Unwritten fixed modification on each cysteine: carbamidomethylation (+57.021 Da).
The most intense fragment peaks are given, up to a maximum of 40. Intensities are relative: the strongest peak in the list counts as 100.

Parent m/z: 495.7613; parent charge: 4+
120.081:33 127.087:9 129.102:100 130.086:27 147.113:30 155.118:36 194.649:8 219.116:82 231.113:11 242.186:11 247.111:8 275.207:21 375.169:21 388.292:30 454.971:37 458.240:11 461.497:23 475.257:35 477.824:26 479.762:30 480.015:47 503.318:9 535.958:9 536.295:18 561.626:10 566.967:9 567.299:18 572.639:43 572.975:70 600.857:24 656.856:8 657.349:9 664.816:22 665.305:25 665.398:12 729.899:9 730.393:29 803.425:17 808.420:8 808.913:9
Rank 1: M[+15.9949]VQFEENGRKEIDIKK (prob. 99%)
Molecular formula: C85H142N24O28S; Calculated mass: 1979.0146 Da; Error: +0.7 ppm; From protein: T-complex protein 1 subunit gamma (CCT3, P49368); Location: 182-197; Species: Homo sapiens; Order not fixed by the main ion series: M1-V2, N7-I12
Annotated peaks:
120.081 33 immonium F
127.087 9 none
129.102 100 y1-H2O
130.086 27 y1-NH3
147.113 30 y1
155.118 36 none
194.649 8 y3++
219.116 82 a2
231.113 11 none
242.186 11 none
247.111 8 b2
275.207 21 y2
375.169 21 b3
388.292 30 y3
454.971 37 none
458.240 11 b4-CH4SO
461.497 23 none
475.257 35 none
477.824 26 none
479.762 30 precursor-CH4SO++++
480.015 47 precursor-CH4SO++++ isotope
503.318 9 y4
535.958 9 y13+++
536.295 18 none
561.626 10 none
566.967 9 none
567.299 18 none
572.639 43 none
572.975 70 none
600.857 24 y10++
656.856 8 none
657.349 9 none
664.816 22 none
665.305 25 none
665.398 12 none
729.899 9 y12++
730.393 29 none
803.425 17 y13++
808.420 8 none
808.913 9 none

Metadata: The sample was obtained from Homo sapiens. Digestion of the proteins employed trypsin. Spectra were acquired by HCD fragmentation.